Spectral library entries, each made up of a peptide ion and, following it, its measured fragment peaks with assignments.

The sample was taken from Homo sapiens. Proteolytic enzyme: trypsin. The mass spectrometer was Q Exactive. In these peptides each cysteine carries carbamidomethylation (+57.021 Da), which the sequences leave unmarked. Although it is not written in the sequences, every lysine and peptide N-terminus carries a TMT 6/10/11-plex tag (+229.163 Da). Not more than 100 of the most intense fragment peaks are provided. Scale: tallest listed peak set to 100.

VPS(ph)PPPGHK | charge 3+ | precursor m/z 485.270
110.071 12 immonium H
112.050 1
139.086 2
156.076 1
159.091 1
167.081 7
167.117 2 PP-CO internal
173.149 4
176.159 2
186.153 2
188.159 1
195.076 3
195.087 1 GH internal
195.113 2 PP internal
220.144 2
229.166 2
230.170 41 tag ion
234.162 19
236.139 6
248.160 2
248.180 3
252.134 1 PPG internal
257.170 13 y2(2+)
264.133 1
268.162 1
282.186 3
282.688 100
285.681 4 y3(2+)
292.140 1 PGH internal
296.686 3
300.239 1
301.243 16 a1
328.234 2
329.238 41 b1
331.215 2
334.207 14 y4(2+)
339.200 1
359.215 1
359.249 1 y1-NH3
376.275 27 y1
382.733 13 y5(2+)
386.259 1
410.296 1
416.236 1
431.261 3 y6(2+)
463.307 1
467.317 3
473.328 1
476.781 1
479.768 1
494.311 1
495.312 39 b3-H3PO4
513.330 13 y2
515.261 1
548.375 5
570.355 14 y3
592.360 1 b4-H3PO4
649.397 1 y4-H2O
666.403 1
667.407 35 y4
764.459 8 y5
Est. probability: 99%

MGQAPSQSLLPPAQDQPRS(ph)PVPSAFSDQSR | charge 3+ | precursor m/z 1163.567
112.086 6 immonium R-NH3
115.086 8
116.070 8
138.054 10
138.899 6
139.731 5
158.092 11 y1-NH3
166.446 7
173.149 7
175.118 33 y1
184.196 5
185.091 7 PS internal
188.158 7
202.117 6
212.138 6
230.169 70 tag ion
238.117 9
262.150 12 y2
295.139 13 PSQ-H2O internal
313.149 15 PSQ internal
333.215 25 a1
356.157 7
361.209 27 b1
372.198 7 y3-H2O
373.181 6 y3-NH3
382.171 11
390.208 75 y3
394.208 11 PPAQ internal
401.571 6
418.230 28 b2
435.257 9
451.239 8
508.754 10
509.232 17 PPAQD internal
518.293 43 a3
546.289 85 b3
589.331 40 a4
592.267 8 y5
617.325 100 b4
757.372 7
766.376 7
801.411 16 b6
804.425 7
812.399 7
812.893 11
820.907 12 y15-H3PO4(2+)
821.407 19 y15-H3PO4(2+) iso1
892.969 7
929.464 11 b7
994.454 40 y9
998.484 8 b8-H2O
1016.499 16 b8
1066.512 7
1075.521 32 y10-H2O
1084.042 9
1101.574 22
1102.061 9
1111.574 9 b9-H2O
1125.901 7
1129.585 30 b9
1131.239 12
1131.566 38 y21-H3PO4(2+)
1137.239 23
1190.573 36 y11
1242.670 21 b10
1259.597 17 y12-H3PO4
1388.186 10
1397.202 8
1495.706 9
1618.294 7
1620.303 8
2088.484 7
2116.012 9
2128.062 7
2331.992 7
2968.005 7
Est. probability: 99%

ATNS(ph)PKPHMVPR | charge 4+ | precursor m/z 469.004
110.071 30 immonium H
112.087 6 immonium R-NH3
115.086 5
116.070 3
136.061 10
139.086 6
140.081 5
158.092 5 y1-NH3
162.102 4
166.061 10
167.081 3
173.149 3
175.119 22 y1
181.096 3
186.152 5
188.159 2
193.108 4
203.120 3
207.123 19 PH-CO internal
212.138 4
219.075 3
229.166 5
230.170 100 tag ion
235.118 31 PH internal
248.180 4
255.144 20 y2-NH3
269.106 7 HM internal
272.171 18 y2
273.211 6 a1
278.157 3
280.219 8
293.162 6
294.216 4
301.206 14 b1
305.180 3
313.243 7
319.177 5
320.172 30 y5(2+)
325.164 5
327.691 18
330.269 4
337.219 45
350.164 6
352.200 3
354.222 12
358.227 4
365.730 3
366.159 7 PHM internal
368.174 6 HMV internal
368.699 12 y6(2+)
369.205 4
369.229 4
371.239 15 y3
374.258 2 a2
376.275 3
384.243 3 b2-H2O
386.259 24
396.168 3
400.256 12
402.254 17 b2
415.919 10
419.280 5
420.579 3
425.251 5
427.322 6 PK-CO internal
429.263 3
432.611 2
433.307 3
435.773 3
440.005 2
444.506 5 prec-H3PO4(4+)
444.757 5 prec-H3PO4(4+) iso1
449.024 4
455.317 8 PK internal
465.226 5 PHMV internal
483.311 2
488.303 2 a3
488.787 2
497.793 3
502.279 59 y4
506.319 18
515.325 10
516.297 20 b3
519.816 3
520.317 36 b6-H3PO4(2+)
524.338 3
529.323 9
540.655 2
546.301 2
547.327 6 y7(2+)
555.305 2
555.834 3
569.306 2 b6(2+)
585.317 24 b4-H3PO4
595.854 5 y8(2+)
603.328 4
639.337 19 y5
699.394 10
736.390 28 y6
782.372 2
Est. probability: 99%

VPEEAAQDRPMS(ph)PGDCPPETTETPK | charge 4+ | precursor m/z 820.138
110.071 52
112.050 11
112.087 4 immonium R-NH3
115.086 4
133.043 10 immonium C(cam)
136.061 13
139.086 6
141.102 9
152.056 9
155.081 4
159.076 4
167.081 7
169.097 19
173.149 9
175.118 11
176.159 5
181.096 9
185.091 16
186.152 4
188.159 4
195.076 5
195.087 5
195.112 14
199.107 7
203.102 5
209.091 5
213.086 10
226.118 8
227.102 13
230.169 100 tag ion
231.097 4
237.167 14 y2(2+)
240.133 12
248.180 7
284.124 5
292.140 4
301.243 35 a1
310.138 4
312.048 6
315.259 9
324.155 14 PPE internal
329.237 48 b1
329.255 4
342.128 15
343.253 11
376.274 44 y1
407.192 8
413.167 4
422.208 5
425.201 5 PPET internal
454.225 5
473.327 91 y2
499.246 5
555.334 5 b3
566.267 7
574.375 19 y3
576.778 5
613.320 17 b9(2+)
614.832 16 y9(2+)
644.359 47
684.376 9 b4
685.408 7 y4-H2O
703.418 9 y4
706.346 16
713.354 5
722.350 4
727.873 5
755.412 8 b5
761.876 20 b12-H3PO4(2+)
762.377 20 b12-H3PO4(2+) iso1
771.372 10
772.513 4
773.515 5
780.365 4
786.450 5 y5-H2O
787.395 4
787.737 11
793.736 4
804.467 10 y5
824.448 7
896.425 22 b15-H3PO4(2+)
901.424 4
905.432 5
905.515 9 y6
923.466 5
930.938 5
931.441 8
935.491 6
945.419 9 b15(2+)
962.447 8
976.444 5 b16-H3PO4(2+)
976.944 9 b16-H3PO4(2+) iso1
985.450 5
997.478 10
1025.429 6 b16(2+)
1069.539 5 b8
1103.540 4
1131.604 5 y8
1194.519 5
1463.614 10
Est. probability: 99%